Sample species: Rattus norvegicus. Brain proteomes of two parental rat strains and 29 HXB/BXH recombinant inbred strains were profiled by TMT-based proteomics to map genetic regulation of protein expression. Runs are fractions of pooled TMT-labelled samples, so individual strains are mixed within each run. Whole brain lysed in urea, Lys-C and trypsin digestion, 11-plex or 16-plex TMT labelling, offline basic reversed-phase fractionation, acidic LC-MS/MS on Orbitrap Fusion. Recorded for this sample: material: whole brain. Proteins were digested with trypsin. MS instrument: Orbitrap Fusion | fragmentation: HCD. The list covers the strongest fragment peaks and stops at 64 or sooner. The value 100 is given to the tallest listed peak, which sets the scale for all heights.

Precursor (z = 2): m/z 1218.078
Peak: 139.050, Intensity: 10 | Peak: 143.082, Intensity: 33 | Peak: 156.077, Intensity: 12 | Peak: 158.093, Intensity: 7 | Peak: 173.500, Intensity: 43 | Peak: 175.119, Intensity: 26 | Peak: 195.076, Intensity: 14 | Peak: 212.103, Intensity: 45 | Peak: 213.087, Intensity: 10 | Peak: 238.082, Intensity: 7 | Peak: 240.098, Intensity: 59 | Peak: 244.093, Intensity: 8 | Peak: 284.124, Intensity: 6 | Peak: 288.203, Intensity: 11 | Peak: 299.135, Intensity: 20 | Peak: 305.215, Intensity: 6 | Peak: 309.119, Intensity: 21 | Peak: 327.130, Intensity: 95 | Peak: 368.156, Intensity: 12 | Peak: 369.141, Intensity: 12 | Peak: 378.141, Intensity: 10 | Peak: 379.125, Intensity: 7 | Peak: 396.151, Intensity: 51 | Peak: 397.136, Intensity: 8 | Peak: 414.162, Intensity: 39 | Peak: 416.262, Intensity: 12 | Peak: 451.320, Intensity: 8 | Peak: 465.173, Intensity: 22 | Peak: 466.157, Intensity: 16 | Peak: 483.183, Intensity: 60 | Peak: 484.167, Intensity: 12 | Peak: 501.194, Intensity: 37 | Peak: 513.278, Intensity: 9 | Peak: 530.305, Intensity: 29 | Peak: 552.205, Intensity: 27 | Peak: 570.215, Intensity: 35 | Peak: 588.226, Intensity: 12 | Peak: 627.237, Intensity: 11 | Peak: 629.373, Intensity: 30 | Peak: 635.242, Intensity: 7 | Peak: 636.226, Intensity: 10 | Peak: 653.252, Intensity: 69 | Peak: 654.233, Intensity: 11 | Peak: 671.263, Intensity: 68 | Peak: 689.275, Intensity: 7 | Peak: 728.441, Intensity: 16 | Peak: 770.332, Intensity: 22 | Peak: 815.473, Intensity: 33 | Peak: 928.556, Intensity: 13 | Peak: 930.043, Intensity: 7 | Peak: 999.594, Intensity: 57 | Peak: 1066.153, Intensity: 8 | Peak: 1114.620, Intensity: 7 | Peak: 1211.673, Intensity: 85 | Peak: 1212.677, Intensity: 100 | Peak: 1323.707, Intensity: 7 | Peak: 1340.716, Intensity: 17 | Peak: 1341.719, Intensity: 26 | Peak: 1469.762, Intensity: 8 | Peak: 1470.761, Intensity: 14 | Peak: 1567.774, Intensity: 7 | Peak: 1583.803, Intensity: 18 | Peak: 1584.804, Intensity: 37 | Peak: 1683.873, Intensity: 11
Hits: {"[+42.0106]-M[+15.9949]NSSSSTVNEEPDALSVVNQLR": "fairly confident, 90%"}
Elemental formula: C98H163N29O41S; Monoisotopic mass: 2434.1282 Da; Share of listed intensity explained: 50%; Bonds covered: 14 of 21
Peaks accounted for: 1212.677 [y11 isotope]; 327.130 [b3-CH4SO]; 1211.673 [y11]; 240.098 [b2-CH4SO]; 999.594 [y9]; 414.162 [b4-CH4SO]; 501.194 [b5-CH4SO]; 815.473 [y7]; 629.373 [y5]; 530.305 [y4]; 175.119 [y1]; 1341.719 [y12 isotope]; 1583.803 [y14]; 1340.716 [y12]; 728.441 [y6]; 1470.761 [y13 isotope]; 928.556 [y8]; 588.226 [b6-CH4SO]; 416.262 [y3]; 288.203 [y2]; 513.278 [y4-NH3]; 1469.762 [y13]; 689.275 [b7-CH4SO]; 158.093 [y1-NH3]; 1114.620 [y10]; 284.124 [int PDA]